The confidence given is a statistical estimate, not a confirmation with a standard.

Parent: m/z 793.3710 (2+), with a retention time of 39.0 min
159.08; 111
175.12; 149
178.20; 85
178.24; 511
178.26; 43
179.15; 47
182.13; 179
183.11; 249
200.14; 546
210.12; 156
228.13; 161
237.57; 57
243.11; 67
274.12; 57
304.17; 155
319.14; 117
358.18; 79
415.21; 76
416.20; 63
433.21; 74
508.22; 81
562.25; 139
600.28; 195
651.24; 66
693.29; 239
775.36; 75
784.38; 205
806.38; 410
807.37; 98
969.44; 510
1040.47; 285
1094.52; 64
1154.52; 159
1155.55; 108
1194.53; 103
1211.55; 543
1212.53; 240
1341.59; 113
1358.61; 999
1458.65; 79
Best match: QVFGNAYIMEEER [0.50] or QVFGNAYLMEEER [0.50]
Observed mass: 1584.727 Da
Matched peaks (first sequence): 1358.61 y11 | 200.14 a2 | 1211.55 y10 | 969.44 y7 | 806.38 y6 | 1040.47 y8 | 693.29 y5 | 784.38 parent-H2O++ | 600.28 b6-NH3 | 228.13 b2 | 1154.52 y9 | 210.12 b2-H2O | 304.17 y2 | 175.12 y1 | 562.25 y4 | 319.14 FGN internal | 1341.59 y11-NH3 | 1194.53 y10-NH3 | 358.18 b3-NH3

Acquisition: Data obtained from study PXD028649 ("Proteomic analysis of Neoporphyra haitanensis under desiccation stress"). Sampled organism(s): Pyropia haitanensis. Sample conditions: material: thalli; treatment: hydrated (control). Enzymatic digestion was performed using trypsin. Data were collected with HCD fragmentation on Orbitrap Fusion Lumos.